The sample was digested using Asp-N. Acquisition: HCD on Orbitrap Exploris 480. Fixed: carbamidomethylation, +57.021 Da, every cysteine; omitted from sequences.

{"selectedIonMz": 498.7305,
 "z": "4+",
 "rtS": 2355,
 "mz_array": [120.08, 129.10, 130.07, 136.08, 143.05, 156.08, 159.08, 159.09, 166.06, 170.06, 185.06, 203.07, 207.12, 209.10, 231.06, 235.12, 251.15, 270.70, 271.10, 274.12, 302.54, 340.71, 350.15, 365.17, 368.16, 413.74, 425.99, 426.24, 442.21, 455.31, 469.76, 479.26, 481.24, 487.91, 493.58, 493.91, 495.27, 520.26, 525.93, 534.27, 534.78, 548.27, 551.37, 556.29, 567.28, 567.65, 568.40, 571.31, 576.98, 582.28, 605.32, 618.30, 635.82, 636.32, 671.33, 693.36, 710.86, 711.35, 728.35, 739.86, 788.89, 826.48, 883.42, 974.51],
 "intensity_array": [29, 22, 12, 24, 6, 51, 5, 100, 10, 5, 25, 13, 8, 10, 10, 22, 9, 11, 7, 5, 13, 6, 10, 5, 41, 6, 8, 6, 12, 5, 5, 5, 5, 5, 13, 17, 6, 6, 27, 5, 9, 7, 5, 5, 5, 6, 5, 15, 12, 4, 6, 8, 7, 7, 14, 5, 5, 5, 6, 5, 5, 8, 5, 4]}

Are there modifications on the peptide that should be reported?
No, none.

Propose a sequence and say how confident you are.
DDWPHAHLHHQHLPDH [secure, 99%]

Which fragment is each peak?
156.08 -> y1, 159.09 -> Imm-W, 203.07 -> a2, 207.12 -> int. PH-CO, 209.10 -> int. HA, 231.06 -> b2, 235.12 -> int. PH, 251.15 -> int. HL, 271.10 -> y2, 350.15 -> y3-H2O, 365.17 -> y6-NH3 2+, 368.16 -> y3, 442.21 -> y7 2+, 481.24 -> y4, 493.58 -> y12 3+, 493.91 -> y12 3+ isotope, 525.93 -> y13 3+, 567.28 -> y9 2+, 618.30 -> y5, 635.82 -> y10 2+, 636.32 -> y10 2+ isotope, 671.33 -> y11 2+, 693.36 -> int. PHAHLH, 728.35 -> y6-H2O, 739.86 -> y12 2+, 883.42 -> y7

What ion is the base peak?
It is Imm-W at m/z 159.09: the immonium ion of tryptophan.

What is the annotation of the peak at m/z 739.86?
m/z 739.86 = y12 2+; the last 12 residues (HAHLHHQHLPDH), charge 2+.

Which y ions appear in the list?
y1, y2, y3, y4, y5, y7, y9, y10, y11, y12 and y13.